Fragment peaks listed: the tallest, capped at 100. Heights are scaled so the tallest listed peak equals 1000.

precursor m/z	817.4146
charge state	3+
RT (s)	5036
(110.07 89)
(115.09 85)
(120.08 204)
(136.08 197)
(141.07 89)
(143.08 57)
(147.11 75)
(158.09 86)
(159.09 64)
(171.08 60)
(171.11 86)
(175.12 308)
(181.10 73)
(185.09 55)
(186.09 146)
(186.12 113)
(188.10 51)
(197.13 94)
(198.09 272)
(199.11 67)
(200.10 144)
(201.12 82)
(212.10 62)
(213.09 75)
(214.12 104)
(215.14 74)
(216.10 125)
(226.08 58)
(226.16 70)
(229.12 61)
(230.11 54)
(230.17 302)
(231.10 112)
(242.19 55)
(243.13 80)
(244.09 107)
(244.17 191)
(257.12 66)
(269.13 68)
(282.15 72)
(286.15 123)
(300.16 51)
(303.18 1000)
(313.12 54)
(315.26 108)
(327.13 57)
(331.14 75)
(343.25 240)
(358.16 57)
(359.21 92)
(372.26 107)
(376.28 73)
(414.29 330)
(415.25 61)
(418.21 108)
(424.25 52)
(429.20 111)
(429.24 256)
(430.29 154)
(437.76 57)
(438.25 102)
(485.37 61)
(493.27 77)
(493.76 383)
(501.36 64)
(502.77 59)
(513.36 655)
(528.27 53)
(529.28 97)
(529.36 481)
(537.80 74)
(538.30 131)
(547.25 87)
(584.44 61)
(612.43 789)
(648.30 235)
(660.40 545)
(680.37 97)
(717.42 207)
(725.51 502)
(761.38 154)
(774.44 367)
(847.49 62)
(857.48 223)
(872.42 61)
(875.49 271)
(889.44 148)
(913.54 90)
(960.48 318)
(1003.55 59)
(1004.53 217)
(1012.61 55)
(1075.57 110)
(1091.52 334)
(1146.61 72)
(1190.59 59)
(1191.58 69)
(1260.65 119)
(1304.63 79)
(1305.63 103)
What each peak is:
- 175.12: y1 +R
- 303.18: y2 +Q
- 418.21: y3 +D
- 547.25: y4 +E
- 648.30: y5 +T
- 761.38: y6 +I
- 889.44: y7 +Q
- 960.48: y8 +A
- 1091.52: y9 +M
- 1190.59: y10 +V
- 1304.63: y11 +N
- 343.25: b1 +[+229.1629]-I
- 430.29: b2 +S
- 529.36: b3 +V
- 660.40: b4 +M
- 717.42: b5 +G
- 774.44: b6 +G
- 875.49: b7 +T
- 1004.53: b8 +Q[+0.9840]
- 1075.57: b9 +A
- 1146.61: b10 +A
- 1260.65: b11 +N
- 158.09: y1-NH3
- 286.15: y2-NH3
- 872.42: y7-NH3
- 857.48: b7-H2O
- 315.26: a1
- 501.36: a3
- 847.49: a7
- 115.09: internal-AA-CO
- 143.08: internal-AA
- 186.09: internal-AN
- 186.12: internal-NV-CO
- 197.13: internal-IT-H2O
- 198.09: internal-GGT-H2O
- 200.10: internal-AQ
- 213.09: internal-TQ[+0.9840]-H2O
- 214.12: internal-NV
- 215.14: internal-IT
- 216.10: internal-GGT
- 231.10: internal-TQ[+0.9840]
- 244.09: internal-DQ
- 257.12: internal-AAN
- 331.14: internal-MAQ
- 230.17: cleaved tag
- 1191.58: y10 isotope
- 1305.63: y11 isotope
Proposed sequence: [+229.1629]-ISVMGGTQ[+0.9840]AANVMAQITEDQR
Confidence: 99%
Chemical formula: C98[13C]4H173N28[15N]O36S2
Theoretical neutral mass: 2449.2144 Da
Precursor mass error: +3.1 ppm
Backbone bonds with an ion: 20 of 20
Organism: Drosophila melanogaster
Residues the ladder does not order: none

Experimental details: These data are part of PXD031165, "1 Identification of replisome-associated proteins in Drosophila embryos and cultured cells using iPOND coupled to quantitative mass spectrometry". The material is from Drosophila melanogaster. The sample: extract: iPOND streptavidin pull-down of EdU-labelled nascent chromatin; multiplexed conditions: EdU pulse and thymidine chase replicates. Protease: trypsin. Method used for fragmentation: HCD.